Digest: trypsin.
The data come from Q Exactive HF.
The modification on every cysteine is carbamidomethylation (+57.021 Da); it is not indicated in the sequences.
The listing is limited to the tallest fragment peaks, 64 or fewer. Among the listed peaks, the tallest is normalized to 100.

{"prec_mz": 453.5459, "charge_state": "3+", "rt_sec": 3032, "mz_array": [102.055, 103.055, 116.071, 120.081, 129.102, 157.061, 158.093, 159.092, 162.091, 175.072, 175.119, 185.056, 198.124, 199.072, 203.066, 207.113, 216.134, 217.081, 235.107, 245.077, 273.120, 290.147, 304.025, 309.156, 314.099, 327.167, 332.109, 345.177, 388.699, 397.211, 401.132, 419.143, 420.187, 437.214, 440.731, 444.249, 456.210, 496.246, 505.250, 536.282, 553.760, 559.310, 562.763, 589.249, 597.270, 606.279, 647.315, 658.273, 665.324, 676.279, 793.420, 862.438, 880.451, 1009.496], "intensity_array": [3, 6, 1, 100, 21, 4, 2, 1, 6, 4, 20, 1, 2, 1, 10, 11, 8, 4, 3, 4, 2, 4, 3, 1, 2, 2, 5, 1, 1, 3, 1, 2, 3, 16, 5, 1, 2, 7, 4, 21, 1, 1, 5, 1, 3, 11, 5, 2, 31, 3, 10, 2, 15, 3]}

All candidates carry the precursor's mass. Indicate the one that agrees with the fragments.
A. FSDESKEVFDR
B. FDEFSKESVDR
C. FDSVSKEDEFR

Answer: A

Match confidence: very high, 99%
Interpreted peaks: 102.055 is imm. E; 120.081 is imm. F; 158.093 is y1-NH3; 175.072 is int SD-CO; 175.119 is y1; 185.056 is int SD-H2O; 198.124 is int SK-H2O; 199.072 is int ES-H2O; 203.066 is int SD; 207.113 is a2; 216.134 is int SK; 217.081 is int ES; 235.107 is b2; 245.077 is int DE; 273.120 is y2-NH3; 290.147 is y2; 314.099 is int SDE-H2O; 327.167 is int ESK-H2O; 332.109 is int SDE; 345.177 is int ESK; 388.699 is y6-NH3^2+; 397.211 is y6^2+; 419.143 is int SDES; 420.187 is y3-NH3; 437.214 is y3; 440.731 is y7^2+; 496.246 is y8-H2O^2+; 505.250 is y8^2+; 536.282 is y4; 553.760 is y9-H2O^2+; 562.763 is y9^2+; 597.270 is y10-H2O^2+; 606.279 is y10^2+; 647.315 is y5-H2O; 665.324 is y5; 793.420 is y6; 862.438 is y7-H2O; 880.451 is y7; 1009.496 is y8